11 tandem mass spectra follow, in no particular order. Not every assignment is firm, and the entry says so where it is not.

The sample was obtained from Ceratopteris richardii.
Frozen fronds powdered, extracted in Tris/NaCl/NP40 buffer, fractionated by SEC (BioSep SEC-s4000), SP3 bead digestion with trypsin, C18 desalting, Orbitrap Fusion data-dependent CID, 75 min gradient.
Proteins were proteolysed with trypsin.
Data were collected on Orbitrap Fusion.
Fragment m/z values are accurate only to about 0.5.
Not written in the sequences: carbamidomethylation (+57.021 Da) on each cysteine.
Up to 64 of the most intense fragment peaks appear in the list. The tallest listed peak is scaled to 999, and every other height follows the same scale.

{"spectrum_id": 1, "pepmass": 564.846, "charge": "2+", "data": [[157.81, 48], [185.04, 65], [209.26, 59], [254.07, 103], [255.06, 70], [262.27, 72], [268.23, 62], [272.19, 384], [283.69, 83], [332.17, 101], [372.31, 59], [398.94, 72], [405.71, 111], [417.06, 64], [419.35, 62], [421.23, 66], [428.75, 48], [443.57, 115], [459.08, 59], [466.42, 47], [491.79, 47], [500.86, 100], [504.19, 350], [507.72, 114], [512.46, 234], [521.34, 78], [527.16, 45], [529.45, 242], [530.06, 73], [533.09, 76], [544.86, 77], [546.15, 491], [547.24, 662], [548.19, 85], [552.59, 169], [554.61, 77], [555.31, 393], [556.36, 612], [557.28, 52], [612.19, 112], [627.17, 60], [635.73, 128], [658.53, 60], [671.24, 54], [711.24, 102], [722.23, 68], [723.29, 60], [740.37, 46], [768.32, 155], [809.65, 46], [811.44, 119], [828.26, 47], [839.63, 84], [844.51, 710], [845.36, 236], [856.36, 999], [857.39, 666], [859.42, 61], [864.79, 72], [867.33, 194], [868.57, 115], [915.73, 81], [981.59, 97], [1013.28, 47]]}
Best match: not identified

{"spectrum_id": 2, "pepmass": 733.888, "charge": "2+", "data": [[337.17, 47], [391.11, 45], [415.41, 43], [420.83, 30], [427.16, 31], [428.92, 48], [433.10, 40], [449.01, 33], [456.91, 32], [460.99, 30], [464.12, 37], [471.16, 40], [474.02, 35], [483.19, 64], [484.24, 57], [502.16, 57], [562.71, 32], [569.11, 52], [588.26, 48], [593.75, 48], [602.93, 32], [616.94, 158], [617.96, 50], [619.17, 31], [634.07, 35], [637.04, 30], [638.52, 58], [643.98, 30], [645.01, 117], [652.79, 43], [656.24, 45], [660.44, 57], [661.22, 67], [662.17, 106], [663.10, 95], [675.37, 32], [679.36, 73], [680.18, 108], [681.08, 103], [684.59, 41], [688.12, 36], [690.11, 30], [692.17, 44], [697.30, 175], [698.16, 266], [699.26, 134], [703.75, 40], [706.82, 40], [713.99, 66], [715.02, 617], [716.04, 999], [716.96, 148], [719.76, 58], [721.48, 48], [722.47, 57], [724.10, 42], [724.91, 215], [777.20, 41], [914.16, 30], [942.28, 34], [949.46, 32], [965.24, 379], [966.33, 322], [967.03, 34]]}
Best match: FSGPIPDAFAFGLK, 0.60
Fragment ions: y4 at 464.12 | b5 at 502.16 | y12++ at 616.94 | parent-H2O++ at 724.91 | b9-H2O at 914.16 | y9 at 965.24

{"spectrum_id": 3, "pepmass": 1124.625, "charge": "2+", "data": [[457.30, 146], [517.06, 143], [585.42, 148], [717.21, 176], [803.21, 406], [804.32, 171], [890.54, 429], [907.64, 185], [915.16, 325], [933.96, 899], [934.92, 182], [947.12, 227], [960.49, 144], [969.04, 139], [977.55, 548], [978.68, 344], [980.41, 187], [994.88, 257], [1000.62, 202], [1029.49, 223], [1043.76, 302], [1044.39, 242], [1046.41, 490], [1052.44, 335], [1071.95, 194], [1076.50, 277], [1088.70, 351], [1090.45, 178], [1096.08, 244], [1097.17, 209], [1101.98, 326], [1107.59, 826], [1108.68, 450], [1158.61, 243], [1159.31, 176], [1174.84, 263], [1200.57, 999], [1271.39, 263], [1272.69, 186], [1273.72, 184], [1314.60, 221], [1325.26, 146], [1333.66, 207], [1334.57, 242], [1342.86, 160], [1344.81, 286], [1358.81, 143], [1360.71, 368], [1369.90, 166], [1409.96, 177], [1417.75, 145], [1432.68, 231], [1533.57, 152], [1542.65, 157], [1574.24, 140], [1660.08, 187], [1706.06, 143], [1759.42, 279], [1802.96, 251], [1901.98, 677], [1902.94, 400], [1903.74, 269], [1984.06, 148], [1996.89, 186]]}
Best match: no peptide assigned

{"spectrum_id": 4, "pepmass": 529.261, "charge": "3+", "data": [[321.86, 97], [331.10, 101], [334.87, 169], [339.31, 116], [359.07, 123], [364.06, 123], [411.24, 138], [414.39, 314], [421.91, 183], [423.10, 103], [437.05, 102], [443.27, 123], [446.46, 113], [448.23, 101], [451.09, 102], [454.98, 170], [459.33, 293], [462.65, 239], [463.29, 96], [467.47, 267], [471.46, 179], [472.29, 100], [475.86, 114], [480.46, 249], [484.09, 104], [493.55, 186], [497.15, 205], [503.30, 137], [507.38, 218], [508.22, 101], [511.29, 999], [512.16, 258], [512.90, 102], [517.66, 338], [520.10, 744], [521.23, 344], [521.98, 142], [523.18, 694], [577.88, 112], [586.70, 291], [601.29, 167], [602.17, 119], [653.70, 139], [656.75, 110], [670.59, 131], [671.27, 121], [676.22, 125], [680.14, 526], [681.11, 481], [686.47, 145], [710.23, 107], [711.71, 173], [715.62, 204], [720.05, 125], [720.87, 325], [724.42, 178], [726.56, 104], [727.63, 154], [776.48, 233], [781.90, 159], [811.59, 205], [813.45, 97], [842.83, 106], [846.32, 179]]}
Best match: unidentified

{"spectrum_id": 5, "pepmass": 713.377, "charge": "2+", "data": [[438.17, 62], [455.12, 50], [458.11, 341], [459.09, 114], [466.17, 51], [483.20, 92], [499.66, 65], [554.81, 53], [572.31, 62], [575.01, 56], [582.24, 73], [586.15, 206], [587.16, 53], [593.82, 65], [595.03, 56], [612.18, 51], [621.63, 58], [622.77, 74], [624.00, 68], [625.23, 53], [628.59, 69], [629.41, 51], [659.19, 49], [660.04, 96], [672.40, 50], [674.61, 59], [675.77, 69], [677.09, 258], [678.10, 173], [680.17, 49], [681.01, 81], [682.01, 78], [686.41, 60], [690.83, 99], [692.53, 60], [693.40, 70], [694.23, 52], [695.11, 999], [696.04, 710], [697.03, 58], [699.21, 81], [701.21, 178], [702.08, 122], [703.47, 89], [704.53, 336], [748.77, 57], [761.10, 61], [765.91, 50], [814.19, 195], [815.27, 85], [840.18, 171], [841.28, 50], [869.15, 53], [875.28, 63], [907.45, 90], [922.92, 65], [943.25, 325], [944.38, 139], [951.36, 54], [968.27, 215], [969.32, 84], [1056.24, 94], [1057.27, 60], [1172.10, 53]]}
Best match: VGVNIELDGAPWR, 0.90
Fragment ions: a5 at 455.12 | y3 at 458.11 | y3 13C at 459.09 | b5-NH3 at 466.17 | b5 at 483.20 | y5 at 586.15 | y5 13C at 587.16 | b6 at 612.18 | y6 at 701.21 | parent-H2O++ at 704.53 | y7 at 814.19 | y7 13C at 815.27 | b8 at 840.18 | b8 13C at 841.28 | y8 at 943.25 | y8 13C at 944.38 | b10-NH3 at 951.36 | b10 at 968.27 | b10 13C at 969.32 | y9 at 1056.24 | y9 13C at 1057.27

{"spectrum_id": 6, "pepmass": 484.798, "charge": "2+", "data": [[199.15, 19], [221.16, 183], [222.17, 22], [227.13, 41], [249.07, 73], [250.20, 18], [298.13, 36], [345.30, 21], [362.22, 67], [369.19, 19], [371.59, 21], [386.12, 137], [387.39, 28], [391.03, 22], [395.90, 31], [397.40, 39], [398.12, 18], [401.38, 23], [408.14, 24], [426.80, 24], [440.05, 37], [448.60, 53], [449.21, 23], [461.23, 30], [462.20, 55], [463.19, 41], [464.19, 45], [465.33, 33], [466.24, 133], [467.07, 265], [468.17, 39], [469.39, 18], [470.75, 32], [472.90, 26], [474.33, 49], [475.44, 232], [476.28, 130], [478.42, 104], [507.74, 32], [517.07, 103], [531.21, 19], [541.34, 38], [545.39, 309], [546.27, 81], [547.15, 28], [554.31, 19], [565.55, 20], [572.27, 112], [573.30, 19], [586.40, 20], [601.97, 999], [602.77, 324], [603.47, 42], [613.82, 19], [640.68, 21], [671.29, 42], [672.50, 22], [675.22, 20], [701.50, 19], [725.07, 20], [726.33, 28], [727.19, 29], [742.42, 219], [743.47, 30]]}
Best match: LLAVSVPNR, 0.60
Fragment ions: a2 at 199.15 | b2 at 227.13 | b3 at 298.13 | y3 at 386.12 | b5-H2O at 466.24 | y5 at 572.27 | y5 13C at 573.30 | y6 at 671.29 | y7 at 742.42 | y7 13C at 743.47

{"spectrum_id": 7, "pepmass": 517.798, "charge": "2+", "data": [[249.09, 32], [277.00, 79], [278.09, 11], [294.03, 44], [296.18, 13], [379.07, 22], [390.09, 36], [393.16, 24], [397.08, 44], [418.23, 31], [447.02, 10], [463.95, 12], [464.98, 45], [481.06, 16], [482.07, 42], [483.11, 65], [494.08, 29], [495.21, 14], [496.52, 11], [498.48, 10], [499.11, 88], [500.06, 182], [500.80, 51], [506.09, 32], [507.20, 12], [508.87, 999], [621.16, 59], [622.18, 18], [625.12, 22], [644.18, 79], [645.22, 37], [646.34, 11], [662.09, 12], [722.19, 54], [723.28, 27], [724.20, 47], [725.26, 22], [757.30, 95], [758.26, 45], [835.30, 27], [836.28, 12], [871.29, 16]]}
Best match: QALTDLVFK, 0.95
Fragment ions: y2-NH3 at 277.00 | y2 at 294.03 | y3 at 393.16 | b4-NH3 at 397.08 | y7++ at 418.23 | y4 at 506.09 | y4 13C at 507.20 | parent-H2O++ at 508.87 | y5 at 621.16 | y5 13C at 622.18 | b6-NH3 at 625.12 | y6 at 722.19 | b7-NH3 at 724.20 | b7-NH3 13C at 725.26 | y7 at 835.30 | y7 13C at 836.28

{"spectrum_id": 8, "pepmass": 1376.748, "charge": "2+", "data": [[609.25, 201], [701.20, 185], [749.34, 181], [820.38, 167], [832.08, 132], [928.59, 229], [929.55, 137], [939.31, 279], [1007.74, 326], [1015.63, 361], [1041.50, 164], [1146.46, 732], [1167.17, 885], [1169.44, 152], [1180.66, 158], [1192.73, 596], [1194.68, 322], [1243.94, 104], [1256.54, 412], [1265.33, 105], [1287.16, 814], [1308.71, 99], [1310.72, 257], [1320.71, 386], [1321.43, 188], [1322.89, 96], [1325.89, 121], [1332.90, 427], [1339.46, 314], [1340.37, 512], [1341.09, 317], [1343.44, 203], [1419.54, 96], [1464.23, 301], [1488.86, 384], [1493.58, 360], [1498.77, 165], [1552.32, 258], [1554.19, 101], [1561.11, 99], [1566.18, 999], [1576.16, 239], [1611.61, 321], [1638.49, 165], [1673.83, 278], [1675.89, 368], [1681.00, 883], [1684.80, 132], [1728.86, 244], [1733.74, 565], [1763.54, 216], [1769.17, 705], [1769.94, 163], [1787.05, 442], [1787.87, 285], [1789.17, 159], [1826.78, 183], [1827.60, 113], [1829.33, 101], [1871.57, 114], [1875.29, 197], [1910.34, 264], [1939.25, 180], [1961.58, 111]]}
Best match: none found

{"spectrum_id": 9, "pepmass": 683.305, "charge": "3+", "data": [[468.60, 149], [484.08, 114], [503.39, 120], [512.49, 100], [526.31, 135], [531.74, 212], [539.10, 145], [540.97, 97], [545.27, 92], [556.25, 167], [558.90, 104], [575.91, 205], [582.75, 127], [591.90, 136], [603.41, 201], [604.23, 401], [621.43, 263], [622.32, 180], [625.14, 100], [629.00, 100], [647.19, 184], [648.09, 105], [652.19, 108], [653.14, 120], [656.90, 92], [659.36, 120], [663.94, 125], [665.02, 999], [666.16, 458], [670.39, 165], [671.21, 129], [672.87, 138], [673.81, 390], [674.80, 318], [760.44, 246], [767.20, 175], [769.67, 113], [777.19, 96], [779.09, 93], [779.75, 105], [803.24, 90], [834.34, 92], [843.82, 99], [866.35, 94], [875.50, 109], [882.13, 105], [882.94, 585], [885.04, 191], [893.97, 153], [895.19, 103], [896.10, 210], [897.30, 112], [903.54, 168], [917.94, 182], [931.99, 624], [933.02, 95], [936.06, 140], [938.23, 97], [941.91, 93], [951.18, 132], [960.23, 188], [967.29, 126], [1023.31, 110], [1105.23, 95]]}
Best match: no peptide assigned

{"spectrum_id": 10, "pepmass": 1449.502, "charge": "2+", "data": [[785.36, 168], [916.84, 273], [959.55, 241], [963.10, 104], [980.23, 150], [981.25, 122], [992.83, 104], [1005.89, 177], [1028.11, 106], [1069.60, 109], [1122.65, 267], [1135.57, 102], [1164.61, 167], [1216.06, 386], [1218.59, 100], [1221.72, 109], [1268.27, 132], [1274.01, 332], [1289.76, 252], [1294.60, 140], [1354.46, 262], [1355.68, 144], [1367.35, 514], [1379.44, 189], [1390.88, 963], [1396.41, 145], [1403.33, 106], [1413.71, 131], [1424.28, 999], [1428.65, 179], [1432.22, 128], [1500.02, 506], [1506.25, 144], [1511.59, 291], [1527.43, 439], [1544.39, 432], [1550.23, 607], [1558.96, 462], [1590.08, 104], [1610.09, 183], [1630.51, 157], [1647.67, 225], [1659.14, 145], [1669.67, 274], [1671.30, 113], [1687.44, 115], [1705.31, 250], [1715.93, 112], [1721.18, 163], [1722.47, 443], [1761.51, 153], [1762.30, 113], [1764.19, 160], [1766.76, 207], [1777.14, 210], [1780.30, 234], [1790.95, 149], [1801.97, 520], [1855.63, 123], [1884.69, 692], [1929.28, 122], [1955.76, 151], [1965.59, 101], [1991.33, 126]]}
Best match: no reliable match

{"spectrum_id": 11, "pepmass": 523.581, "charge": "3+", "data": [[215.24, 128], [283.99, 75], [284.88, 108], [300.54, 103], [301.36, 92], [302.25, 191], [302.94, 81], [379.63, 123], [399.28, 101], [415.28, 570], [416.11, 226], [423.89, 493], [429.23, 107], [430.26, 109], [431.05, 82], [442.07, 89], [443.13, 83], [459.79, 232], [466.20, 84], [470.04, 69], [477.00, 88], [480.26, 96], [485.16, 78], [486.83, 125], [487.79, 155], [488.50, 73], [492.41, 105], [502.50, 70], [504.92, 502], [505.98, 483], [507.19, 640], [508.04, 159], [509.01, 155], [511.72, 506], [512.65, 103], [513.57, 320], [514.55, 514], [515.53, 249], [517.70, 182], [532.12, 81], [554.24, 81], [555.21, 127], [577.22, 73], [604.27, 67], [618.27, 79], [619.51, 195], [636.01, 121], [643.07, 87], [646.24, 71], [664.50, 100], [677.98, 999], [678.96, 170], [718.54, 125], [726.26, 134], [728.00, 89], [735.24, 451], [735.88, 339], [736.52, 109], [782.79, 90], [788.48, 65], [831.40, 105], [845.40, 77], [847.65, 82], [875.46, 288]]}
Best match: none found